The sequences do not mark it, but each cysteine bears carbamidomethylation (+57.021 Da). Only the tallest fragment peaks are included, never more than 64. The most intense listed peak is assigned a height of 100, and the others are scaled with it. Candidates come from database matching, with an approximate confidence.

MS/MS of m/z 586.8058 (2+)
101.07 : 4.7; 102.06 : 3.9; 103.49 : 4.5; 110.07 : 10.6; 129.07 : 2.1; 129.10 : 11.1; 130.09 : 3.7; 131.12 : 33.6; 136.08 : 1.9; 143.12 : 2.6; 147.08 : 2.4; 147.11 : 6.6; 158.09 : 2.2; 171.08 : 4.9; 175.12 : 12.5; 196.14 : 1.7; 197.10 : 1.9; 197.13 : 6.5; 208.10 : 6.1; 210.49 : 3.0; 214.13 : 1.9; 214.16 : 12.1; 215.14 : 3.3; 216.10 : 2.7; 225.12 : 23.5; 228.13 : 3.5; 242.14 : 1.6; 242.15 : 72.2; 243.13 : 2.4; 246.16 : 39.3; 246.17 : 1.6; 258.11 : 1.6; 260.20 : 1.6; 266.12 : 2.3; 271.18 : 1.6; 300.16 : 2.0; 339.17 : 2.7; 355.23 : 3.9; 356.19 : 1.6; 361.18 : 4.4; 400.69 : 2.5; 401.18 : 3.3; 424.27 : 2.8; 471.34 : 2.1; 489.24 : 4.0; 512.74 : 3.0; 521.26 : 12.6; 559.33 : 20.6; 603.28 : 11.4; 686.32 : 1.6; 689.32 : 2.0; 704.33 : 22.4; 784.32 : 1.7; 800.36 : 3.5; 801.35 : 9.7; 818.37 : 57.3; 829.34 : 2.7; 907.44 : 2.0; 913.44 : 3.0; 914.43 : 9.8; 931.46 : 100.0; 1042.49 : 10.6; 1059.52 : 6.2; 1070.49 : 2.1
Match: IQINTNQDAR (confidence 0.99)
Modified residues: none
Molecular formula: C47H81N17O18
Share of listed intensity explained: 72%
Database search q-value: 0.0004
Order not shown by the fragments: none
Assignments: imm. Q = 101.07; y_1-NH3 = 158.09; y_1 = 175.12; a_2 = 214.16; internal NT = 216.10; b_2-NH3 = 225.12; internal IN = 228.13; b_2 = 242.15; y_2 = 246.16; b_3 = 355.23; internal QIN = 356.19; y_3 = 361.18; y_7-H2O++ = 400.69; y_7-NH3++ = 401.18; y_4 = 489.24; y_9-H2O++ = 521.26; y_5 = 603.28; y_6-H2O = 686.32; y_6 = 704.33; y_7-H2O = 800.36; y_7-NH3 = 801.35; y_7 = 818.37; y_8-H2O = 913.44; y_8-NH3 = 914.43; y_8 = 931.46; y_9-NH3 = 1042.49; y_9 = 1059.52

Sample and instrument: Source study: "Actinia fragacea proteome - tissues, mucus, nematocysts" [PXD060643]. The sample derives from Actinia fragacea. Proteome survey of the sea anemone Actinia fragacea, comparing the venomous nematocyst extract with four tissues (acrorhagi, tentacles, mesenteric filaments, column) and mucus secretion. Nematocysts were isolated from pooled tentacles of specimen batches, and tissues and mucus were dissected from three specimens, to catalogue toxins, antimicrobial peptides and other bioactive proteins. Recorded for this sample: extract: SDT buffer protein extract, trypsin digest. The peptides result from digestion with trypsin. The mass spectrometer used was Q Exactive HF, with HCD as the fragmentation method.